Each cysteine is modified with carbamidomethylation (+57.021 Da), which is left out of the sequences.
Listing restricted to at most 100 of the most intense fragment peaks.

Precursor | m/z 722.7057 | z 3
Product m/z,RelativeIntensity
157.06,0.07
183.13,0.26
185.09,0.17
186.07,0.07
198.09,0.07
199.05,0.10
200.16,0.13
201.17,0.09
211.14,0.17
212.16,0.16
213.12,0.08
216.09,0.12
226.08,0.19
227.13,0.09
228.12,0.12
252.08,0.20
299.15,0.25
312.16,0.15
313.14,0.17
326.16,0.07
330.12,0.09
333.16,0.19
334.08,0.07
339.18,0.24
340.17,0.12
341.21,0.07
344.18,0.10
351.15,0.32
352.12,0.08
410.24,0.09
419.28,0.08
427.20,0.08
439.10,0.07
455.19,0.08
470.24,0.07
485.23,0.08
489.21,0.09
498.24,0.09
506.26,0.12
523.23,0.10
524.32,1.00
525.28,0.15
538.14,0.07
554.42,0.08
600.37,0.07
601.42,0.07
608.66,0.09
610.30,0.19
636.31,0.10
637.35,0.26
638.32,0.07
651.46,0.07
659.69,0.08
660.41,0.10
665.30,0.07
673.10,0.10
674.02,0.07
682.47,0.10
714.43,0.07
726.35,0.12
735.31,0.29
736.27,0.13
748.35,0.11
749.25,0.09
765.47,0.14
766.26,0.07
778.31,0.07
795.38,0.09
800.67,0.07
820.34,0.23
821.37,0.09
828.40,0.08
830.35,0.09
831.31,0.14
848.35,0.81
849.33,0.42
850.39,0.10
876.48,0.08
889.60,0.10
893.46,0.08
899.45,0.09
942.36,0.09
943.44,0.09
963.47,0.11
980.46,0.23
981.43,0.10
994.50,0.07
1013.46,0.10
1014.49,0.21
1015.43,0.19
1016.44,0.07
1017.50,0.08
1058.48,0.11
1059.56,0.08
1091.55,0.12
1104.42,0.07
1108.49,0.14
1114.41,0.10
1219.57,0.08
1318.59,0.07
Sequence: HNVPDDGLPLQSQQLPQSGK(+8)
Conf.: 99%
Alternatives: n/a
Calculated mass: 2165.0956 Da
Mass error: -0.2 ppm
Bonds covered: 12 of 19
From protein: Tuftelin-interacting protein 11 (TFIP11, Q9UBB9)
Species: Homo sapiens
Order not fixed by the main ion series: H1-N2, P4-G7, P9-L10, G19-K20
Interpreted peaks:
mz,ion
212.16,y(2)
252.08,b(2)
299.15,y(3)
333.16,b(3)-H2O
351.15,b(3)
352.12,b(3) isotope
427.20,y(4)
506.26,y(5)-H2O
524.32,y(5)
525.28,y(5) isotope
637.35,y(6)
638.32,y(6) isotope
735.31,b(7)
736.27,b(7) isotope
748.35,y(7)-NH3
765.47,y(7) or b(14)++
820.34,a(8)
830.35,b(8)-H2O
831.31,b(8)-NH3
848.35,b(8)
849.33,b(8) isotope
876.48,y(8)-NH3
893.46,y(8)
963.47,y(9)-NH3
980.46,y(9)
981.43,y(9) isotope
1058.48,b(10)
1059.56,b(10) isotope
1091.55,y(10)-NH3
1108.49,y(10)
1318.59,y(12)

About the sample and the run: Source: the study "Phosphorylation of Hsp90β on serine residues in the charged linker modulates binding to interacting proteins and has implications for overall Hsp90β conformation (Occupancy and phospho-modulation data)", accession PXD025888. organism=Homo sapiens. Instrument = Orbitrap Fusion. Expect fragment mass errors of up to 0.5 m/z.